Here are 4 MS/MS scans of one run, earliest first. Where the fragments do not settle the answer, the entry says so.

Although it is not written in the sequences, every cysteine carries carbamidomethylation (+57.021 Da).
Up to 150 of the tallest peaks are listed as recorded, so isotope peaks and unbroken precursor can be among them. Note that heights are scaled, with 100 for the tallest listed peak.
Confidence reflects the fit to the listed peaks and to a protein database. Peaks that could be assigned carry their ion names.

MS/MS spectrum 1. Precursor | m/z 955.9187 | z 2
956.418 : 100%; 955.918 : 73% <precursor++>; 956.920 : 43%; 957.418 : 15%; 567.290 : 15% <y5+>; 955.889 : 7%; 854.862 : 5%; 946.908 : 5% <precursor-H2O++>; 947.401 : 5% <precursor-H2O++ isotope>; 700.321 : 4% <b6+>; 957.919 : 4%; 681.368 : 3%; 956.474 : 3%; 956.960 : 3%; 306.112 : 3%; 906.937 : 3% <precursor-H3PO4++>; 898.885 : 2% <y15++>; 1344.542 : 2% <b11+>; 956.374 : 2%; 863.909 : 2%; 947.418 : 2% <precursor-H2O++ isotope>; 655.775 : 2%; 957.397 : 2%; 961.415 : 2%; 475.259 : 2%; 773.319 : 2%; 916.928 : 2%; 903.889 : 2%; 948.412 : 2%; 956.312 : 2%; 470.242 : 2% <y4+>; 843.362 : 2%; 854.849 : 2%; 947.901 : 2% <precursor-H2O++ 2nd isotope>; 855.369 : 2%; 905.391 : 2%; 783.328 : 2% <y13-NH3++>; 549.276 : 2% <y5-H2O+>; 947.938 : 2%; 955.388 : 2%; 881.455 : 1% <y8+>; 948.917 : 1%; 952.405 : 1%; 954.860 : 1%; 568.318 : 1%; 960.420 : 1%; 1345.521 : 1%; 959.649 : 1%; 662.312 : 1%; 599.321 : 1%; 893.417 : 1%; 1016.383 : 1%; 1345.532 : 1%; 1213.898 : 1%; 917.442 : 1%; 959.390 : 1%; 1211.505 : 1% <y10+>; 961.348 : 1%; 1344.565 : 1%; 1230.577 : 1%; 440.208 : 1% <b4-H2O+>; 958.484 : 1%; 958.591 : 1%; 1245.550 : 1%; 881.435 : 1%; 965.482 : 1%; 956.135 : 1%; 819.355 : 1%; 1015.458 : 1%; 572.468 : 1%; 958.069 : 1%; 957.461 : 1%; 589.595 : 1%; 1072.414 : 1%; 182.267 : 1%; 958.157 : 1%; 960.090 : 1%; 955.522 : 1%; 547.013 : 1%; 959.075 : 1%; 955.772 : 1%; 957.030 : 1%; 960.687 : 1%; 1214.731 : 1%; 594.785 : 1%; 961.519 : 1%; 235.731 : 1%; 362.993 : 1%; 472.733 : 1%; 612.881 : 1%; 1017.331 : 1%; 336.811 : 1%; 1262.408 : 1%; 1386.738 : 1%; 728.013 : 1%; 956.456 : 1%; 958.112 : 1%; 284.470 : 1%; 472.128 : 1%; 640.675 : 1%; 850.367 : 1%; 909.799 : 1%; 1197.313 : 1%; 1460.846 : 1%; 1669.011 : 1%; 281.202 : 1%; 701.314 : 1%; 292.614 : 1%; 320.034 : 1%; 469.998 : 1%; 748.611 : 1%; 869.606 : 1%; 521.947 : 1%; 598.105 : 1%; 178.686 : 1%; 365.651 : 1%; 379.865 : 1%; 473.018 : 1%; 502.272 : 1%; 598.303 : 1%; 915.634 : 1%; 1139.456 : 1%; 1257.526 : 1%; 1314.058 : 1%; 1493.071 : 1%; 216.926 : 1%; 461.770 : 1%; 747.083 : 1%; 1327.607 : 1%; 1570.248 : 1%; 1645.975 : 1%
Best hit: NLTEQNSY[+79.9663]SNIPHEGK [65%] / NLTEQNS[+79.9663]YSNIPHEGK [15%] / NLTEQNSYS[+79.9663]NIPHEGK [10%]

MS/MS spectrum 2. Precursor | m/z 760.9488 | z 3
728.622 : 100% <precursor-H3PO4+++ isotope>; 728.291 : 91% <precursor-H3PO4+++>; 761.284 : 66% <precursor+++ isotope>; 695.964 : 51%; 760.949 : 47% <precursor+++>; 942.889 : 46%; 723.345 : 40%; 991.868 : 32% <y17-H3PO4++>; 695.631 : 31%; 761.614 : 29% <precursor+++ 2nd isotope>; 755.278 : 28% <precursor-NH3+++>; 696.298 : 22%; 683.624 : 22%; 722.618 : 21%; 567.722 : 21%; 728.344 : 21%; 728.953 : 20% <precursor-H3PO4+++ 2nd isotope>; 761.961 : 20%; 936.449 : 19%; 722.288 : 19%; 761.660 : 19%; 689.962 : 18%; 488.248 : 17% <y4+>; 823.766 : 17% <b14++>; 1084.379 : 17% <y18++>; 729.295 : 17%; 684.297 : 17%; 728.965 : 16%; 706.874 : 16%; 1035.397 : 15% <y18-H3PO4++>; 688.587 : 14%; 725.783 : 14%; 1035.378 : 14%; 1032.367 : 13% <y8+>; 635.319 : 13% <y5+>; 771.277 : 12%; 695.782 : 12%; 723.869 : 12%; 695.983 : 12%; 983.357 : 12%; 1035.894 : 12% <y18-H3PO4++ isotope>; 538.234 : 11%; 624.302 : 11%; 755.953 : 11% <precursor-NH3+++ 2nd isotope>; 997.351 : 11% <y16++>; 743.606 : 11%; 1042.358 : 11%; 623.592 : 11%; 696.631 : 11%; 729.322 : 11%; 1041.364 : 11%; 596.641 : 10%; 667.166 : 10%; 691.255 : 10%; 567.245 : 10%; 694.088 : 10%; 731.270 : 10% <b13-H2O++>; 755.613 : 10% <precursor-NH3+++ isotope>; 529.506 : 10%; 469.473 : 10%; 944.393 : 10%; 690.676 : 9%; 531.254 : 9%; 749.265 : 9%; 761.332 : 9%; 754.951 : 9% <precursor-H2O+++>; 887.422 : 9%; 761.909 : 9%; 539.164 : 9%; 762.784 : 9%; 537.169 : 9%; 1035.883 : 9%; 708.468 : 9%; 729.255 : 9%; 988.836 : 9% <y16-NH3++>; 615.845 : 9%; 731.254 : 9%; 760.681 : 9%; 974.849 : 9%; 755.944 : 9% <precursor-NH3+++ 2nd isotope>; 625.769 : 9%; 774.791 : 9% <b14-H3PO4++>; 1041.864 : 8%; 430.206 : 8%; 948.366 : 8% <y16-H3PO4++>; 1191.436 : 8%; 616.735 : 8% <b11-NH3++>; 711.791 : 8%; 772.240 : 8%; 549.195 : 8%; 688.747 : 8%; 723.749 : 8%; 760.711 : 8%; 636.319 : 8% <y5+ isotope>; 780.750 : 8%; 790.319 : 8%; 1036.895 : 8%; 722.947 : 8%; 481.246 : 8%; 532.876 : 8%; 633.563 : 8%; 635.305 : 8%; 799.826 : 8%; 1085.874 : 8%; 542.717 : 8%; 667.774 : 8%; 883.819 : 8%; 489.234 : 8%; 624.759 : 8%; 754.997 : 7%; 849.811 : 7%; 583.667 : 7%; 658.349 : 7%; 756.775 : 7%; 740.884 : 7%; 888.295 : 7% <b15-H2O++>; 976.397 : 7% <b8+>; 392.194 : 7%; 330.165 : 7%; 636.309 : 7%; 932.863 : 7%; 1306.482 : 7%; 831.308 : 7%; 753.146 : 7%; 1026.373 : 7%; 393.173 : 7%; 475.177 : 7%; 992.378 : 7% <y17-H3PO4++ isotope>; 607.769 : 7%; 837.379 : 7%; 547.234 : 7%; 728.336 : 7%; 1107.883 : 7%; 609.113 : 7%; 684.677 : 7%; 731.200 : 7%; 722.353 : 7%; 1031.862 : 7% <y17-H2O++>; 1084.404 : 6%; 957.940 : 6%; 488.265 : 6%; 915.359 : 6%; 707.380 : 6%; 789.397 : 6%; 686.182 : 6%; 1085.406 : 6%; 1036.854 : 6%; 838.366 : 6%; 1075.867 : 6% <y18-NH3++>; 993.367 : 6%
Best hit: LSSSDRY[+79.9663]SDASDDS[+79.9663]FSEPR [40%] / LSSSDRY[+79.9663]SDAS[+79.9663]DDSFSEPR [10%] / LSSSDRYS[+79.9663]DASDDS[+79.9663]FSEPR [10%] / LSSSDRYSDAS[+79.9663]DDS[+79.9663]FSEPR [5%] / none of these [35%]

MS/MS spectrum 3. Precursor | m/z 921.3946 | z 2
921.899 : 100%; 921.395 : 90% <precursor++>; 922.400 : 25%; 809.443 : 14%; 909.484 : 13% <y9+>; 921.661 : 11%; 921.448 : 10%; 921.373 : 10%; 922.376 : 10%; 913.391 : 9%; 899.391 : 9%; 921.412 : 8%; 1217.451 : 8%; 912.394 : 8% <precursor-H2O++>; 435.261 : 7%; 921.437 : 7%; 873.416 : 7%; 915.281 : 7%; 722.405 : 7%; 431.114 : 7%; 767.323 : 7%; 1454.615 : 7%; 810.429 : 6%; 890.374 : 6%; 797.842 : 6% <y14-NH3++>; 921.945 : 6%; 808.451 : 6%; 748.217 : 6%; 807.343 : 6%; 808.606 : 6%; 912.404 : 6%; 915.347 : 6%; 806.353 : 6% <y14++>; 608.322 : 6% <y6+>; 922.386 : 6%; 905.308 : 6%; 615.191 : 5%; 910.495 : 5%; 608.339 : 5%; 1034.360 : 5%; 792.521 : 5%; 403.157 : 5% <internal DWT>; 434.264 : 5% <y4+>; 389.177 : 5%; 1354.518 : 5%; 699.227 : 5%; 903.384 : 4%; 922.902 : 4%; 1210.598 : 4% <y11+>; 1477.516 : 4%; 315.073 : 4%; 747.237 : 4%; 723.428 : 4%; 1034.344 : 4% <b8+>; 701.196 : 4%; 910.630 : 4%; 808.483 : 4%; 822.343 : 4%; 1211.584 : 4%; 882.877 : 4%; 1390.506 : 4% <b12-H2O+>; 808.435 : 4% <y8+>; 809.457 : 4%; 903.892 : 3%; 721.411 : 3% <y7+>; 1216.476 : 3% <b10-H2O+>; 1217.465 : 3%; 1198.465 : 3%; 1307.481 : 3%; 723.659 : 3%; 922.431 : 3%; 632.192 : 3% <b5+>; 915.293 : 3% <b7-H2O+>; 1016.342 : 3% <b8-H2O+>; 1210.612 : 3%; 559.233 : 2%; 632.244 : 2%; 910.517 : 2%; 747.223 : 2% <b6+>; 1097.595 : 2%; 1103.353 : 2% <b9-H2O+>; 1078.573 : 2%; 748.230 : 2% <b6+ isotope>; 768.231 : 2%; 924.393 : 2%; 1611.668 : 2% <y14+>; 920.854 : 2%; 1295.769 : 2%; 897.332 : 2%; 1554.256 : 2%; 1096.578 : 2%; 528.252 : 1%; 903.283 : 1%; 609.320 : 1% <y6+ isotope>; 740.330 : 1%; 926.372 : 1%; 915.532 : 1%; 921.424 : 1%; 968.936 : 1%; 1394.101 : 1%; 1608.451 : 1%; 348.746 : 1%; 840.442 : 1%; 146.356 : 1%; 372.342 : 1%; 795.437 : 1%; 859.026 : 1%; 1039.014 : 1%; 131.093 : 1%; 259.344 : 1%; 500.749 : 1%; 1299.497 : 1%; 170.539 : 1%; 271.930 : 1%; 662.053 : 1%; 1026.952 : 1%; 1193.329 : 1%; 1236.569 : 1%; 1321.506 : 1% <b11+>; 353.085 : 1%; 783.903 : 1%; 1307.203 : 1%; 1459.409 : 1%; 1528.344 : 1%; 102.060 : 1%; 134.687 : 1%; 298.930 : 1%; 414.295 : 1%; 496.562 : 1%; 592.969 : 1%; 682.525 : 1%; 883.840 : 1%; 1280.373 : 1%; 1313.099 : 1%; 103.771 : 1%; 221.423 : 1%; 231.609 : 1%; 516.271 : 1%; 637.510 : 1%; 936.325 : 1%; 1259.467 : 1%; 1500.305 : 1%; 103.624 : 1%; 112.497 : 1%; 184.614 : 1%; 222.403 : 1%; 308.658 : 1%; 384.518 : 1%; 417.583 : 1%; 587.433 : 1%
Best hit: TESAY[+79.9663]DWTSLSSSSIK [99%]
Error: -1.2 ppm
Order taken from the database: T1-E2, S3-Y5, S13-K16

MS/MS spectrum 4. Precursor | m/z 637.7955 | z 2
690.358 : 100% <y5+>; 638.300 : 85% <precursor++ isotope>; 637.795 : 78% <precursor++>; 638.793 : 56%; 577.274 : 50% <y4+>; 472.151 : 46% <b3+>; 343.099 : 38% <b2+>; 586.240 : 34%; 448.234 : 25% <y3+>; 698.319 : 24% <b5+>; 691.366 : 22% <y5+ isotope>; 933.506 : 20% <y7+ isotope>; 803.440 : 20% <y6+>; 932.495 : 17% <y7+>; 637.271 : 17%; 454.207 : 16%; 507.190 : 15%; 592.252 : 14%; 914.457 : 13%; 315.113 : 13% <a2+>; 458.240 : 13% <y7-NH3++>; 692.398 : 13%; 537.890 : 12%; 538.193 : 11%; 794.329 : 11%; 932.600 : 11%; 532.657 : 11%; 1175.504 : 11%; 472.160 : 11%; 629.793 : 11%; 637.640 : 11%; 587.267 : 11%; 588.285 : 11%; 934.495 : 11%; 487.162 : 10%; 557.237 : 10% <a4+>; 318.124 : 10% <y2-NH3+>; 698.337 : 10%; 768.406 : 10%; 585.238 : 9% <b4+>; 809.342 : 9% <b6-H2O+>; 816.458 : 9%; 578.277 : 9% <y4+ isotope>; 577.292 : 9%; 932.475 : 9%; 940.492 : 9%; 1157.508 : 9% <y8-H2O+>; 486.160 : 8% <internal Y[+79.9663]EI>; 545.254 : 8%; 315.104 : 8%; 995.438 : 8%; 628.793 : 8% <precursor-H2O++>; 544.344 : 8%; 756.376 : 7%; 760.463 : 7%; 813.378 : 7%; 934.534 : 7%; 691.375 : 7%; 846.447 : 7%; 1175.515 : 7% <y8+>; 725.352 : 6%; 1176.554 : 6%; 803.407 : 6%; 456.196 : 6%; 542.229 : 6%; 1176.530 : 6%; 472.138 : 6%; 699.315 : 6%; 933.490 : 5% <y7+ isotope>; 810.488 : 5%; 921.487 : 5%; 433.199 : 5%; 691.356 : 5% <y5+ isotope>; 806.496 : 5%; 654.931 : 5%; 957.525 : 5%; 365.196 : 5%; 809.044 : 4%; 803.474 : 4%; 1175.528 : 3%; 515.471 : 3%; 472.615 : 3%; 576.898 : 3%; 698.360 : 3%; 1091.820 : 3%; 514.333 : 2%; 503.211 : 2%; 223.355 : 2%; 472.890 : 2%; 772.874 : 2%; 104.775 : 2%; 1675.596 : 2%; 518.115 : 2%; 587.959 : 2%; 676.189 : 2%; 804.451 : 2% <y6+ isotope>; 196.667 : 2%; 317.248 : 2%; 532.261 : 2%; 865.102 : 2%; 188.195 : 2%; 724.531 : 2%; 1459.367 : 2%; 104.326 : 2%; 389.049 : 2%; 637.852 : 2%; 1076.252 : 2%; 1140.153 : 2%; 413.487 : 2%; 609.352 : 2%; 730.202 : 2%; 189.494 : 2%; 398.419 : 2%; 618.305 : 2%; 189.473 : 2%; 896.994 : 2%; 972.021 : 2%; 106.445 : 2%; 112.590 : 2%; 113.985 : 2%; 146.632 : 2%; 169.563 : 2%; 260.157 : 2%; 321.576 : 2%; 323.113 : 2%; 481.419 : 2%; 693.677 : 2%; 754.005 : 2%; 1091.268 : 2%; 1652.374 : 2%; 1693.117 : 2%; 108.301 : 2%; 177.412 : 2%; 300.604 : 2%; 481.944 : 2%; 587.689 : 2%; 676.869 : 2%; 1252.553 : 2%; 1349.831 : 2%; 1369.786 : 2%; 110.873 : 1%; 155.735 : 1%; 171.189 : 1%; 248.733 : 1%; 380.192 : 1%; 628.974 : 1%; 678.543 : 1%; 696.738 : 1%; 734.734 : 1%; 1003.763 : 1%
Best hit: VY[+79.9663]EILELCR [99%]
Error: -1.0 ppm
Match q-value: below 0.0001
Order taken from the database: L7-R9

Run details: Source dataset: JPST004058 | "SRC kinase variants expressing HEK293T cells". The origin of the sample is Homo sapiens. The sample: strain: HEK293T; material: cell lysate; extract: TiO2 phosphopeptide enrichment. Digestion of the proteins employed trypsin.